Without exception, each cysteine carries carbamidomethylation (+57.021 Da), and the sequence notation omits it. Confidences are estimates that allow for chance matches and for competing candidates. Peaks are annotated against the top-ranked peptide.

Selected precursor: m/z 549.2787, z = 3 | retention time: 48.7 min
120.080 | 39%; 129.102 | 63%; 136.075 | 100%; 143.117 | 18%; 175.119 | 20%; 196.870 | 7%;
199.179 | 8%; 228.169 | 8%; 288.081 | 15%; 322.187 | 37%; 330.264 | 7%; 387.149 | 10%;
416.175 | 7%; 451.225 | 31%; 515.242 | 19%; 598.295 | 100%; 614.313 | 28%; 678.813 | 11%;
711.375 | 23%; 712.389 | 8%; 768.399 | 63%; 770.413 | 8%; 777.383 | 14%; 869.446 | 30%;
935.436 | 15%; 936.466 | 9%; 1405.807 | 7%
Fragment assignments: 120.08 (imm(F)), 136.08 (imm(Y)), 175.12 (y1), 228.17 (b2), 288.08 (int N[Deamidated]GD), 322.19 (y2), 387.15 (int N[Deamidated]GDV), 416.18 (int KN[Deamidated]GD), 451.23 (y3), 515.24 (b5), 598.30 (y4), 614.31 (b6), 711.38 (y5), 768.40 (y6), 777.38 (b7), 869.45 (y7), 935.44 (b9)
Sequence: VKN[Deamidated]GDVYTGIFEFR (confidence 95%)
Mods: deamidation on N3 | Monoisotopic mass: 1644.8148 Da | Precursor error: -0.3 ppm | From protein: Uncharacterized protein (C08F8.3, S6FN37) | Protein's organism: Caenorhabditis elegans | Measured neutral mass: 1644.814 Da | Order not shown by the fragments: V1-K2, N3-D5

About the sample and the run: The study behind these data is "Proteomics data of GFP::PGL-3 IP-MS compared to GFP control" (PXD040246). This sample is of Caenorhabditis elegans origin. Experimental condition: material: embryos; treatment: heat stress (26 °C); extract: GFP-Trap immunoprecipitation. Protease: trypsin. Setup: Orbitrap Exploris 480, HCD.